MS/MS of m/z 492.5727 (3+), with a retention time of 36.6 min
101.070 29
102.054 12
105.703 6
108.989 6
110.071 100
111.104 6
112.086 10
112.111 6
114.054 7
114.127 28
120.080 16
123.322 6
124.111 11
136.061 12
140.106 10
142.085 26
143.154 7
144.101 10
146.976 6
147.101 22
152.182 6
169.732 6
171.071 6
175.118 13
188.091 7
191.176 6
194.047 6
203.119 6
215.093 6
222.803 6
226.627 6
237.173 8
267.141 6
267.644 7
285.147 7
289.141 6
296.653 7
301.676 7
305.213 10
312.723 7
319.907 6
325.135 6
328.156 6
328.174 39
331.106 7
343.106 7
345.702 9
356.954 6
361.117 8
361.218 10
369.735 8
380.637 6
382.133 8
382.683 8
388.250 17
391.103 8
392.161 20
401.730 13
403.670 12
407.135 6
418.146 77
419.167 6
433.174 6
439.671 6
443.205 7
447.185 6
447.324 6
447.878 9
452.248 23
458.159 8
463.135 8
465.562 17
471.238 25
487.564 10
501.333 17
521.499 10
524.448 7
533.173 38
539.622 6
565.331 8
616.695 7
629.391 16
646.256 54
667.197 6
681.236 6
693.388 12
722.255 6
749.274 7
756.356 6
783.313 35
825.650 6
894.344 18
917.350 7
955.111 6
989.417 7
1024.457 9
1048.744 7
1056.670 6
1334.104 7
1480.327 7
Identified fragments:
- y1 +R, 175.118
- y2 +Y(ph), 418.146
- y3 +D, 533.173
- y4 +I, 646.256
- y5 +H, 783.313
- y5++, 392.161
- y7 +LQ, 1024.457
- b1 +(tmtpro)-M(ox), 452.248
- b2 +L, 565.331
- b3 +Q, 693.388
- y6-NH3, 894.344
- y6-H2O++, 447.185
- b2-CH4SO, 501.333
- b3-CH4SO, 629.391
- precursor-CH4SO+++, 471.238
- immonium Q, 101.070
- immonium H, 110.071
- immonium R-NH3, 112.086
- whole tag, 305.213
Best candidate: (tmtpro)-M(ox)LQHIDY(ph)R (0.99)
Precursor mass error: -0.1 ppm | Explained intensity: 43% | Bond coverage: 7 of 7 | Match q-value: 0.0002 | Stretches of unproven order: none

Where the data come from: The biological source of the sample is Homo sapiens. Experimental condition: material: pancreatic cancer cells. Proteins were proteolysed with trypsin. The spectra come from Orbitrap Exploris 480, and fragmentation was by HCD.